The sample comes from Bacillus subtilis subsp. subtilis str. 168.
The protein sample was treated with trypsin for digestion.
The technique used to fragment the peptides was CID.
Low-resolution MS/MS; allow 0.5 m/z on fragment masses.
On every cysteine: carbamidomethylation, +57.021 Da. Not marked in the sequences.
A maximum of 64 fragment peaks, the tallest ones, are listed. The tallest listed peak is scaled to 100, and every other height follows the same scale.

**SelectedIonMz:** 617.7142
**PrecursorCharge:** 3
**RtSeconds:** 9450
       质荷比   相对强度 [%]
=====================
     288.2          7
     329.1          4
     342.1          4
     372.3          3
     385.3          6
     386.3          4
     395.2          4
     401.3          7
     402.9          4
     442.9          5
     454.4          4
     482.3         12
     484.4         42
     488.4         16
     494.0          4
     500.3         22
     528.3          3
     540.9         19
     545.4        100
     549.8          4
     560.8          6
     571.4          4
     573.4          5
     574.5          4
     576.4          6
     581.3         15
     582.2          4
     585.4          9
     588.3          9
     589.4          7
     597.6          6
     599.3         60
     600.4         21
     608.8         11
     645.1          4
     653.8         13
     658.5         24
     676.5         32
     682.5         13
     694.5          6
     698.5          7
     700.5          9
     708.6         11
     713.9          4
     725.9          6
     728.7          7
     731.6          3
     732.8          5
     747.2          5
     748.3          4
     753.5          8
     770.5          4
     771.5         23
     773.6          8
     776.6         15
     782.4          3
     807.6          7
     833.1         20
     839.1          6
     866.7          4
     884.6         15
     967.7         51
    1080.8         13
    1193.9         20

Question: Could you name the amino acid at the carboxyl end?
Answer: Arginine, symbol R.

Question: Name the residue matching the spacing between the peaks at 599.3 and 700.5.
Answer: Gap: 101.2 | Match: threonine (T) | Residue mass: 101.0

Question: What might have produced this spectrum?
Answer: GEISLVTAIPVILGSLLR [0.99]

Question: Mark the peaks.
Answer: y2 288.2, y3 401.3, y4 488.4, y5 545.4, y6 658.5, y9 967.7, y9²⁺ 484.4, y10 1080.8, y11²⁺ 576.4, y13²⁺ 676.5, y15²⁺ 776.6, y16²⁺ 833.1, b5 500.3, b6 599.3, b7 700.5, b9 884.6, b9²⁺ 442.9, b12 1193.9, b12²⁺ 597.6, b13²⁺ 653.8, b17²⁺ 839.1, b13-H2O²⁺ 645.1, b16-H2O²⁺ 773.6, b5-H2O or b10-H2O²⁺ 482.3, y10²⁺ or b11²⁺ 540.9, b14²⁺ or b7-H2O 682.5, b8-H2O or y7-H2O 753.5, y7 or b8 771.5, b6+i 600.4

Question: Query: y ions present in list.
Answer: y2, y3, y4, y5, y6, y9, y10, y11, y13, y15 and y16.